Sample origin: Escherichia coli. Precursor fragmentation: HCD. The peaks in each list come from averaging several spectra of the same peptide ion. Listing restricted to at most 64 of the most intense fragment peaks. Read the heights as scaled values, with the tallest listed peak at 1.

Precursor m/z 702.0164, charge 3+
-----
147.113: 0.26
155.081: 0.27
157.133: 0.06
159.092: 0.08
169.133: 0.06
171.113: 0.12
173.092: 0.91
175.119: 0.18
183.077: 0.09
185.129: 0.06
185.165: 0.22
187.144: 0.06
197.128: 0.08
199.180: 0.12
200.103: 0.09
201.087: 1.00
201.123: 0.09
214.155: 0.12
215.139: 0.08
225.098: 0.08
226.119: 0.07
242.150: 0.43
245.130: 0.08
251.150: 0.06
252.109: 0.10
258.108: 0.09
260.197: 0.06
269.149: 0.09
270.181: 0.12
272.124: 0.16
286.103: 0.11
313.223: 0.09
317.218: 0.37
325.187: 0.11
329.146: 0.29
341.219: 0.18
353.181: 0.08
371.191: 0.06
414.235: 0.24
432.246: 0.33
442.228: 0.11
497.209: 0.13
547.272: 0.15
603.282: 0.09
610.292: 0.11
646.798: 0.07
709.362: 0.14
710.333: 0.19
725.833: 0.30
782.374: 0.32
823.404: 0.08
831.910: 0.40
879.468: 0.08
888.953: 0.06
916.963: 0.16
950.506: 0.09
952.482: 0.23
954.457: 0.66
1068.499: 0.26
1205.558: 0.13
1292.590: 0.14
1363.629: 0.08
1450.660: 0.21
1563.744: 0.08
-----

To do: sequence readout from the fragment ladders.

The precursor sits at m/z 702.0164 with charge 3+, so the neutral mass is 2103.027 Da.

y ions read from the C-terminal end; the starting point is water plus a proton (19.018):
y1 147.113: +128.095 = K
y2 260.197: +113.084 = L/I
y3 317.218: +57.021 = G
y4 432.246: +115.028 = possibly D
y5 547.272: +115.026 = D
y6 710.333: +163.061 = Y
y8 954.457: +244.124 = a gap (could be F + P, or L/I + M, in either order)
y9 1068.499: +114.042 = N
y10 1205.558: +137.059 = H
y11 1292.590: +87.032 = S
y12 1363.629: +71.039 = A
y13 1450.660: +87.031 = S
y14 1563.744: +113.084 = L/I
Step from the last y ion to MH+: 540.29 = an unresolved gap

b ladder as read from the N-terminus, with a proton (1.007) as the base:
b2 201.087: +200.080 = a gap (could be A + E, or C + P, in either order)
b3 272.124: +71.037 = A
b4 329.146: +57.022 = G
b5 442.228: +113.082 = L/I

The complement of y 1563.744 lies 99.07 from b 442.228: V

Reading, N- to C-terminus: {200.080}AGLVLSASHN{244.124}YD{115.028}GLK (unresolved stretches are given as masses). L stands for leucine or isoleucine, which have the same mass.

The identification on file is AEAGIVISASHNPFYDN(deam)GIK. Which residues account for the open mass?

200.080 Da is AE, whose residues add up to 200.080.
244.124 Da is PF, whose residues add up to 244.121.
115.028 Da is N(deam), whose residues add up to 115.027.
Its calculated mass is 2103.027 Da, and the precursor gives 2103.027.

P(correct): 99%
Fragment ions:
- 147.113: y(1)
- 171.113: int. GI
- 173.092: a(2)
- 183.077: b(2)-18
- 201.087: b(2)
- 201.123: int. IS
- 225.098: int. SH
- 242.150: int. AGI
- 245.130: int. PF
- 252.109: int. HN
- 258.108: int. EAG
- 260.197: y(2)
- 270.181: int. GIV
- 272.124: b(3)
- 317.218: y(3)
- 329.146: b(4)
- 341.219: int. AGIV
- 371.191: int. EAGI
- 414.235: y(4)-18
- 432.246: y(4)
- 442.228: b(5)
- 547.272: y(5)
- 603.282: y(10)^2
- 646.798: y(11)^2
- 710.333: y(6)
- 725.833: y(13)^2
- 782.374: y(14)^2
- 823.404: y(15)-17^2
- 831.910: y(15)^2
- 916.963: y(17)^2
- 952.482: y(18)^2
- 954.457: y(8)
- 1068.499: y(9)
- 1205.558: y(10)
- 1292.590: y(11)
- 1363.629: y(12)
- 1450.660: y(13)
- 1563.744: y(14)